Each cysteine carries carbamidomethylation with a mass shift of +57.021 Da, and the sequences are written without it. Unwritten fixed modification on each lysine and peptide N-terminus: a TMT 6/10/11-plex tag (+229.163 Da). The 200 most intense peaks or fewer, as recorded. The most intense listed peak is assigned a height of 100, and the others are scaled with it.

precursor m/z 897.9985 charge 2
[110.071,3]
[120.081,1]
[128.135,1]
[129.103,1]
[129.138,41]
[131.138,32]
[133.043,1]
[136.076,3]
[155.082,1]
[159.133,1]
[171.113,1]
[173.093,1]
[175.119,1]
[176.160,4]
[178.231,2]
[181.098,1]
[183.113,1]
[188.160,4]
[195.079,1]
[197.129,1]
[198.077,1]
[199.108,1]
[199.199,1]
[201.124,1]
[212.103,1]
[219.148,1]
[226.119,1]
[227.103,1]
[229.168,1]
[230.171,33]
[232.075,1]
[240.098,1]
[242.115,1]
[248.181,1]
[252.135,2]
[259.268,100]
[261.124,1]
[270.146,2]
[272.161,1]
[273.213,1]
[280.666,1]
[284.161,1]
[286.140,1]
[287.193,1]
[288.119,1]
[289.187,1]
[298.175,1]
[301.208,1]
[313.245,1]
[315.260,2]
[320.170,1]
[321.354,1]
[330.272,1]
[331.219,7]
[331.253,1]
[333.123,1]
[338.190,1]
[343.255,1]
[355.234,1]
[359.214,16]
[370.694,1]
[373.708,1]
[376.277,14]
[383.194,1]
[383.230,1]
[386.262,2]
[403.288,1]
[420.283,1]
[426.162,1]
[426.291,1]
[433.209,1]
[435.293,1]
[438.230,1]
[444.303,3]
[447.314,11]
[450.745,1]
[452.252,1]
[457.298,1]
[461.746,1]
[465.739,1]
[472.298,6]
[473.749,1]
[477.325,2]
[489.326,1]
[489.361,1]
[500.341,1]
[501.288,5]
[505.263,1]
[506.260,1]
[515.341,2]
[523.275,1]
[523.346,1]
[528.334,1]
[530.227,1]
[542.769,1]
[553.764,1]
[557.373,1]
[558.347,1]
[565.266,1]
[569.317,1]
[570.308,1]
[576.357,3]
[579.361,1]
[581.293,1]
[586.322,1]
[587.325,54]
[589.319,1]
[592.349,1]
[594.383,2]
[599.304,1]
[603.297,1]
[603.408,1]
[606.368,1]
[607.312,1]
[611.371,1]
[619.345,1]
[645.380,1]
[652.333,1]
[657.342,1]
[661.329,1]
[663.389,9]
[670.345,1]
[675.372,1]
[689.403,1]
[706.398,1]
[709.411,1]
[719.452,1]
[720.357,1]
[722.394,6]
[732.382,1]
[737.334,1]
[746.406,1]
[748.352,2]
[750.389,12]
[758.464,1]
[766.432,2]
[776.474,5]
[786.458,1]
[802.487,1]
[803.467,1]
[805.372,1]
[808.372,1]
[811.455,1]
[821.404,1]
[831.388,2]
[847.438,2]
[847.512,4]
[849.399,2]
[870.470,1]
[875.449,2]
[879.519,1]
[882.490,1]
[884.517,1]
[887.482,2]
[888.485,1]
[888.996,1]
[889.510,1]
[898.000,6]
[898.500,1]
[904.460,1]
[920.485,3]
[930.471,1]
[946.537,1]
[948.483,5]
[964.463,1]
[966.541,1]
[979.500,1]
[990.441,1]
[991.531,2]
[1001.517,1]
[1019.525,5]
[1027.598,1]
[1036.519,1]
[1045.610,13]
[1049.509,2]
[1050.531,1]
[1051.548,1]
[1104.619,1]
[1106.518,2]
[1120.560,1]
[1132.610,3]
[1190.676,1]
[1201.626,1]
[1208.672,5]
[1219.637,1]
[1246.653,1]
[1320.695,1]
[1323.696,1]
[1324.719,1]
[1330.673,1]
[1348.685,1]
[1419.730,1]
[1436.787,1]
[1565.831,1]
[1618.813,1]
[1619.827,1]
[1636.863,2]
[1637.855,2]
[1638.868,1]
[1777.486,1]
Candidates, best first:
1. ELDYPTALSEAK - 0.99
Theoretical neutral mass: 1793.9817 Da
From protein: Uncharacterized protein YwsA (ywsA, P96728)
Protein positions: 51-62
Organism: Bacillus subtilis
Annotation: y1 = 376.28 | y2 = 447.31 | y3 = 576.36 | y4 = 663.39 | y5 = 776.47 | y6 = 847.51 | y8 = 1045.61 | y9 = 1208.67 | y10 = 1323.70 | y11 = 1436.79 | b1 = 359.21 | b2 = 472.30 | b3 = 587.33 | b4 = 750.39 | b5 = 847.44 | b6 = 948.48 | b7 = 1019.53 | b8 = 1132.61 | b9 = 1219.64 | b10 = 1348.69 | b11 = 1419.73 | y3-H2O = 558.35 | y4-H2O = 645.38 | y5-H2O = 758.46 | y8-H2O = 1027.60 | b3-H2O = 569.32 | b4-H2O = 732.38 | b6-H2O = 930.47 | b7-H2O = 1001.52 | b9-H2O = 1201.63 | b10-H2O = 1330.67 | a1 = 331.22 | a2 = 444.30 | a4 = 722.39 | a7 = 991.53 | a8 = 1104.62 | a10 = 1320.70 | parent²⁺ = 898.00 | internal TA-H2O = 155.08 | internal PT-CO = 171.11 | internal TA = 173.09 | internal PT-H2O = 181.10 | internal LS-H2O = 183.11 | internal PT = 199.11 | internal LS = 201.12 | internal PTA-H2O = 252.14 | internal YP = 261.12 | internal PTA = 270.15 | internal ALS = 272.16 | internal SEA = 288.12 | internal PTAL = 383.23 | internal YPTA = 433.21 | internal PTALSE = 599.30 | Y immonium = 136.08 | tag ion = 230.17 | reporter ion = 128.14 | reporter ion = 129.14 | reporter ion = 131.14 | parent²⁺ M+1 = 898.50

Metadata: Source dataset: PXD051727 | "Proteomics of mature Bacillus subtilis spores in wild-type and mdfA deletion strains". Species of origin: Bacillus subtilis PY79. Recorded for this sample: strain: PY79; material: mature spores; extract: high pH reversed-phase peptide fraction; fraction: 3. Cleaved with trypsin. The instrument was Orbitrap Fusion.